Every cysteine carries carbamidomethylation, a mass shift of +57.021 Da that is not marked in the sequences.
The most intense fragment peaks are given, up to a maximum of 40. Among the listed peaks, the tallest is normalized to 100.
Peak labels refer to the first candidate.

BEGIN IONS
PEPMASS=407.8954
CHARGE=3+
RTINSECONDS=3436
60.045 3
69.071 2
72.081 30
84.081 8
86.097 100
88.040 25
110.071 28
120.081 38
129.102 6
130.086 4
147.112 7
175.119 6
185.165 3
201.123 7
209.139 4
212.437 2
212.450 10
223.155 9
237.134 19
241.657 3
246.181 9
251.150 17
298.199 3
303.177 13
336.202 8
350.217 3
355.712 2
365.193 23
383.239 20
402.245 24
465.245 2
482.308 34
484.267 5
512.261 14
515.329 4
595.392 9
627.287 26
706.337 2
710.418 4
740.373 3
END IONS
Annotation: 147.112: y1 +K; 246.181: y2 +V; 383.239: y3 +H; 482.308: y4 +V; 241.657: y4^2; 595.392: y5 +I; 298.199: y5^2; 710.418: y6 +D; 355.712: y6^2; 251.150: b2 +HL; 365.193: b4 +GG; 512.261: b5 +F; 627.287: b6 +D; 740.373: b7 +I; 129.102: y1-H2O; 130.086: y1-NH3; 223.155: a2; 484.267: a5; 209.139: int. VH-CO; 237.134: int. VH; 336.202: int. VHV; 350.217: int. IVH; 465.245: int. DIVH; 72.081: V immonium; 84.081: K-NH3 immonium; 86.097: L/I immonium; 88.040: D immonium; 110.071: H immonium; 120.081: F immonium
Peptide matches:
* HLGGFDIVHVK | 0.99
Modifications: none; Theoretical neutral mass: 1220.6666 Da; Backbone bonds with an ion: 8 of 10; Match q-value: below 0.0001; Organism: Cryptococcus neoformans; Observed mass: 1220.664 Da

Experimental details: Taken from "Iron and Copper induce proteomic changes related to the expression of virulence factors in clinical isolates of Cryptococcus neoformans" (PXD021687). The analysed material came from Cryptococcus neoformans VNI. The sample: strain: clinical isolate 2807 (VNI); material: cytoplasmic protein extract of yeast cells; medium: minimal medium. Proteins were subjected to digestion with trypsin. The measurements were made on Q Exactive HF.